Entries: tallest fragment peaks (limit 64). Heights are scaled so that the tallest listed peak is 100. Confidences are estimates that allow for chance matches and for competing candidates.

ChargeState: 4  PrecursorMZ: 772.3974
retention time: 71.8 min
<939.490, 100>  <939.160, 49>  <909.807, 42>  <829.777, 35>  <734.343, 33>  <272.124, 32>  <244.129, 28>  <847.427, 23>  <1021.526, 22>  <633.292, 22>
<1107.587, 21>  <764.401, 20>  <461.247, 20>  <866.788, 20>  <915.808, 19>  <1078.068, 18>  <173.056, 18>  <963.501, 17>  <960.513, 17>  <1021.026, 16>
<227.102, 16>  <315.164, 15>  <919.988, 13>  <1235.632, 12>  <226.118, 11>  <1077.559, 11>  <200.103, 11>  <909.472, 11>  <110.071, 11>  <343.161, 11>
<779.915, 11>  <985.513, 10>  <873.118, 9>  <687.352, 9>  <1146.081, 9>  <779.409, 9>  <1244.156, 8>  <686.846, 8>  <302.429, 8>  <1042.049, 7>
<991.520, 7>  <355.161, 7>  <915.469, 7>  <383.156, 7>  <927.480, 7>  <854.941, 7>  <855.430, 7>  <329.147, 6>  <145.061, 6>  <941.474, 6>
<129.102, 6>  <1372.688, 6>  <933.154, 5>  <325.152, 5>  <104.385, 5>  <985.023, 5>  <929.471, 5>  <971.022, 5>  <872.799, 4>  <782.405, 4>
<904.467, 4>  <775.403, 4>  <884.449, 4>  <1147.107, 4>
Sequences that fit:
1. NGVAQEPVHLDSPAIK(+58.01)HQFLLTGDTQGR, 70%
Neutral mass: 3085.560 Da
Annotation: y25(3+) = 939.49, b25(3+) = 909.81, y7 = 734.34, y8 = 847.43, y18(2+) = 1021.53, y6 = 633.29, y10 = 1107.59, y4 = 461.25, y24(3+) = 915.81, y19(2+) = 1078.07, int. GD = 173.06, y9 = 960.51, int. EP = 227.10, y11 = 1235.63, int. AQ = 200.10, immonium H = 110.07, y13(2+) = 779.92, y23(3+) = 873.12, y12(2+) iso1 = 687.35, y12(2+) = 686.85, y27(3+) = 991.52, int. QEP = 355.16, int. AQE = 329.15, int. GD-CO = 145.06, y12 = 1372.69, b4-NH3 = 325.15

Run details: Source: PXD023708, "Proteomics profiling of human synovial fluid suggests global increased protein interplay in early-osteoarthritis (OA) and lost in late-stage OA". Source species: Homo sapiens. Proteins were subjected to digestion with trypsin. Instrument: Q Exactive HF-X (fragmentation by HCD).